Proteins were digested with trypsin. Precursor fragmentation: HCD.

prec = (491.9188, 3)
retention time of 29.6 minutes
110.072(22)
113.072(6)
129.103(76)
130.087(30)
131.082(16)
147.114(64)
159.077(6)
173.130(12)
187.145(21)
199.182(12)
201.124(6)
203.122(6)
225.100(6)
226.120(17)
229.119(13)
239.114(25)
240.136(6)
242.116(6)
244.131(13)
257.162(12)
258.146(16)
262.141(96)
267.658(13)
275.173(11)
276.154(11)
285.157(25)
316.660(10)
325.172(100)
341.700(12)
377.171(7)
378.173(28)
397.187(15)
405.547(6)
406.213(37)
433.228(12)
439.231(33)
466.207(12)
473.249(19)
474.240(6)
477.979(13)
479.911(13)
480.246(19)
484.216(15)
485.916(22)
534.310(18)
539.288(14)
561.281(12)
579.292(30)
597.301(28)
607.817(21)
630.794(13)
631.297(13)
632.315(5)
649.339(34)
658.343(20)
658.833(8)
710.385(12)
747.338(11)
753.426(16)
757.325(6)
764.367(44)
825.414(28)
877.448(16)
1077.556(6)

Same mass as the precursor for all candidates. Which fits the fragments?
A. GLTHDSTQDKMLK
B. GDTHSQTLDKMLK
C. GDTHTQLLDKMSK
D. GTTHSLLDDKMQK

Option D: GTTHSLLDDKMQK. b and y ions matched in the spectrum: 1 for A, 1 for B, 1 for C and 20 for D.

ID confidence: 99%
Ion assignments: 110.072 imm(H), 129.103 y1-H2O, 130.087 y1-NH3, 131.082 a2, 147.114 y1, 159.077 b2, 173.130 internal-SL-CO, 201.124 internal-SL, 225.100 internal-HS, 229.119 internal-LD, 239.114 internal-TH, 242.116 b3-H2O, 244.131 internal-DK, 257.162 y2-H2O, 258.146 y2-NH3, 267.658 y4(2+), 275.173 y2, 316.660 y5-NH3(2+), 325.172 y5(2+), 397.187 b4, 405.547 y10(3+), 406.213 y3, 439.231 y7(2+), 466.207 b5-H2O, 484.216 b5, 485.916 precursor-H2O(3+), 534.310 y4, 539.288 y9(2+), 579.292 b6-H2O, 597.301 b6, 607.817 y10(2+), 632.315 y5-NH3, 649.339 y5, 658.343 y11(2+), 710.385 b7, 747.338 y6-NH3, 764.367 y6, 825.414 b8, 877.448 y7, 1077.556 y9